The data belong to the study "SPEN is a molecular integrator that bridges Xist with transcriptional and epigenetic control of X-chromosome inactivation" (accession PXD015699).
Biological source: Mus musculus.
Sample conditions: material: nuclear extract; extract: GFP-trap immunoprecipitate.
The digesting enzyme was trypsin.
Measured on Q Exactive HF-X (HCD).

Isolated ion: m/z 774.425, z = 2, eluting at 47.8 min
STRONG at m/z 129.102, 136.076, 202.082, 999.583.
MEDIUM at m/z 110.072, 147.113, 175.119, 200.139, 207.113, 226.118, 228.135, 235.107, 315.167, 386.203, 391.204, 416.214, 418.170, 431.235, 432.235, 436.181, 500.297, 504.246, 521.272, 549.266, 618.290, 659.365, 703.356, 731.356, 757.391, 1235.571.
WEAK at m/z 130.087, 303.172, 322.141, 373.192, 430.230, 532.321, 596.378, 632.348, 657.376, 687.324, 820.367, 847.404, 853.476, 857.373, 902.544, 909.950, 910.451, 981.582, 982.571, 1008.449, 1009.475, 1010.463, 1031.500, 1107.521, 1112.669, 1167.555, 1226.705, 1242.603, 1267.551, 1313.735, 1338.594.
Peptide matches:
- YASNLPGSLLKEQK (90%)
Modifications: none
Matched intensity: 61%
Cleavages seen: 6 of 13
From protein: Lysine-specific demethylase 2B (Kdm2b, Q6P1G2)
Residues: 712-725
Taxon: Mus musculus
Observed mass: 1546.835 Da
Residues whose order the peaks leave open: Y1-A2, G7-Q13
Peaks accounted for: 147.113: y1, 902.544: y8, 999.583: y9, 500.297: y9++, 1112.669: y10, 1226.705: y11, 1313.735: y12, 657.376: y12++, 235.107: b2, 322.141: b3, 436.181: b4, 549.266: b5, 129.102: y1-H2O, 130.087: y1-NH3, 386.203: y3-H2O, 981.582: y9-H2O, 982.571: y9-NH3, 418.170: b4-H2O, 207.113: a2, 521.272: a5, 200.139: int. NL-CO, 202.082: int. SN, 228.135: int. NL, 315.167: int. SNL, 596.378: int. PGSLLK, 136.076: immonium Y